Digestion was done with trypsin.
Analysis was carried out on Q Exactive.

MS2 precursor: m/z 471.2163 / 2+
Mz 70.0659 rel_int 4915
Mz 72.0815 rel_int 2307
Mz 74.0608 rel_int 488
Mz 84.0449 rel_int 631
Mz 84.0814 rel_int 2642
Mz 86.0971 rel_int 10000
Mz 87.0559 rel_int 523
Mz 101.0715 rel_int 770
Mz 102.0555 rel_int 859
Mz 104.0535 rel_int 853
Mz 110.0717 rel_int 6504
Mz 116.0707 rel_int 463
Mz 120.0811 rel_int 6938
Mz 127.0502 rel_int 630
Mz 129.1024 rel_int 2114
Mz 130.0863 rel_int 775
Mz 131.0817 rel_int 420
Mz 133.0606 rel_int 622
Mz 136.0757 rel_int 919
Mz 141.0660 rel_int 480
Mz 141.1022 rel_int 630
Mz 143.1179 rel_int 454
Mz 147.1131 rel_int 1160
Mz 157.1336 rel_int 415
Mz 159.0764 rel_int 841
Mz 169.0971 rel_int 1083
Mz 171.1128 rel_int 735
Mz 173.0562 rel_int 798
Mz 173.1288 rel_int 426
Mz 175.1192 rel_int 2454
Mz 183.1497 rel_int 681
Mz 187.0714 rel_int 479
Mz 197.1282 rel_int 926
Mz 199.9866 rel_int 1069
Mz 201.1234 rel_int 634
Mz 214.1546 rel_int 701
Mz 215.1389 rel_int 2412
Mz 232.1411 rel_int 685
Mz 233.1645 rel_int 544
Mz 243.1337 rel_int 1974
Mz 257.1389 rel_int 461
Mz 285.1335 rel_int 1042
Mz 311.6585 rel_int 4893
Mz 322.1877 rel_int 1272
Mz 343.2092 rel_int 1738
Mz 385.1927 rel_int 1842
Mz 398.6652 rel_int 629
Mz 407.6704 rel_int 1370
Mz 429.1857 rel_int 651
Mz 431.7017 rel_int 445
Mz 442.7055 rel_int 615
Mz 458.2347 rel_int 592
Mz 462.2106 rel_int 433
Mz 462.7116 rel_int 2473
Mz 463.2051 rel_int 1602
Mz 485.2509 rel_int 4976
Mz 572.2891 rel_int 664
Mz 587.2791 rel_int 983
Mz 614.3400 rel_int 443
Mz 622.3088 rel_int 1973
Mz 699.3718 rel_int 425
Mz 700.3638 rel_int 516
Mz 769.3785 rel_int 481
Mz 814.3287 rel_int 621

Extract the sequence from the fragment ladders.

The uncharged mass of the precursor at m/z 471.2163 (2+) is 940.418 Da.

The y series is read from the C-terminus and starts from water plus a proton (19.018):
y1 175.1192: +156.1014 = R
y2 322.1877: +147.0685 = F
y3 485.2509: +163.0632 = Y
y4 622.3088: +137.0579 = H
y5 769.3785: +147.0697 = F
Difference between MH+ and the last y ion: 172.05 = possibly D + G

Combined: [gap 172.05]FHYFR. These steps give only the mass of each gap.

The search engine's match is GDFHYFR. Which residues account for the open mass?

The gap of 172.05 is GD, calculated 172.048.
Calculated mass 940.419 Da; observed 940.418 Da.

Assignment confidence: 99%
Fragment ions:
immonium F	120.0811
immonium H	110.0717
y3	485.2509
y4²⁺	311.6585
y1	175.1192
y4	622.3088
y5²⁺	385.1927
y2	322.1877
immonium Y	136.0757
b2	173.0562
y6²⁺	442.7055
y5	769.3785
precursor-H2O²⁺	462.2106
Probably mixed in: ELLEDPAR, charge 2, m/z 471.75; its peaks: b2 243.1337, y3 343.2092, y4 458.2347, y5 587.2791, y6 700.3638